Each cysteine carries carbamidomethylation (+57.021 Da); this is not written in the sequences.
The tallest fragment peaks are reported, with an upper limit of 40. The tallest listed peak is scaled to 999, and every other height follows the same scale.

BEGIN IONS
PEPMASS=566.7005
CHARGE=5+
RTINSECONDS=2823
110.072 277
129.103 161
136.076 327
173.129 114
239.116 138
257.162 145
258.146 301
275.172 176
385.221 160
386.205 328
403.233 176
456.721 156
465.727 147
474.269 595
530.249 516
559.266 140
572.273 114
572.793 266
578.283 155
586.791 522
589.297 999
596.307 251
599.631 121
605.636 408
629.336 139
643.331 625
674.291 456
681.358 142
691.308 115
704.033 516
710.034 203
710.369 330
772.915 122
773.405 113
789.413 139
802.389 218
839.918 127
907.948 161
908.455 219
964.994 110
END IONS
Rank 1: SREWDKQEILYQTHLISLDAQQK
ID confidence: 99%
Calculated mass: 2828.4457 Da
Error: +7.2 ppm
Share of listed intensity explained: 81%
Cleavages seen: 14 of 22
Observed mass: 2828.466 Da
Matched peaks: immonium H = 110.072, y1-H2O = 129.103, immonium Y = 136.076, internal TH = 239.116, y2-H2O = 257.162, y2-NH3 = 258.146, y2 = 275.172, y3-H2O = 385.221, y3-NH3 = 386.205, y3 = 403.233, b7-H2O++ = 456.721, b7++ = 465.727, y4 = 474.269, b8++ = 530.249, b4 = 559.266, y5-NH3 = 572.273, b9-NH3++ = 578.283, b9++ = 586.791, y5 = 589.297, b14+++ = 605.636, b10++ = 643.331, b5 = 674.291, b17+++ = 710.034, b17+++ isotope = 710.369, y13++ = 772.915, y7 = 789.413, b6 = 802.389, b14++ = 907.948, b14++ isotope = 908.455

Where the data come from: The sample was taken from Homo sapiens. The peptides result from digestion with trypsin. Ions fragmented via HCD.